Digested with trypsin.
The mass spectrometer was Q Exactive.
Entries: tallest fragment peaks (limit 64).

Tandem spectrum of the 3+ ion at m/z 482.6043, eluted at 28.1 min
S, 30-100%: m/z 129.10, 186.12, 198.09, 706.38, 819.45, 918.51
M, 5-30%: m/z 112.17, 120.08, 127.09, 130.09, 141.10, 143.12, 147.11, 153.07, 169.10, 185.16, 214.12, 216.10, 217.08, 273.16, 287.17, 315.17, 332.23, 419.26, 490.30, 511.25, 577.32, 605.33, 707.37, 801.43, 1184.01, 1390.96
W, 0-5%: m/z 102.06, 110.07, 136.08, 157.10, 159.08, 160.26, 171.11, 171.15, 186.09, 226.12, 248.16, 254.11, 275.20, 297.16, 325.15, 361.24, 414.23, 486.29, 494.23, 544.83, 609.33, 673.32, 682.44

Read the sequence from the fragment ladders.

Given a precursor m/z of 482.6043 and a charge of 3+, the neutral mass equals 1444.791 Da.

y series, read from the C-terminus, starting from water plus a proton (19.018):
y1 147.11: +128.09 = K
y2 275.20: +128.09 = K
y3 332.23: +57.03 = G
y4 419.26: +87.03 = S
y5 490.30: +71.04 = A
y6 605.33: +115.03 = D
y7 706.38: +101.05 = T
y8 819.45: +113.07 = L/I
y9 918.51: +99.06 = V
Interval from the last y ion to the full peptide (MH+): 527.29 = an unassigned stretch

What the steps support is (527.29 Da)VLTDASGKK; they leave the rest open. Any L could be I.

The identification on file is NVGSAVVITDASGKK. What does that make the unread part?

The gap of 527.29 is NVGSAV, calculated 527.270.
Its calculated mass is 1444.789 Da, and the precursor gives 1444.791.

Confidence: secure, 99%
Peak annotations: 129.10 y(1)-H2O+ | 130.09 y(1)-NH3+ | 143.12 internal AV-CO | 147.11 y(1)+ | 157.10 internal VG | 159.08 internal SA | 171.11 internal AV | 186.12 a(2)+ | 198.09 internal GSA-H2O | 214.12 b(2)+ | 216.10 internal GSA | 217.08 internal TD | 254.11 b(3)-NH3+ | 273.16 internal SGK | 275.20 y(2)+ | 315.17 internal VGSA | 332.23 y(3)+ | 419.26 y(4)+ | 490.30 y(5)+ | 511.25 b(6)-NH3+ | 544.83 y(11)++ | 605.33 y(6)+ | 609.33 b(7)-H2O+ | 706.38 y(7)+ | 801.43 y(8)-H2O+ | 819.45 y(8)+ | 918.51 y(9)+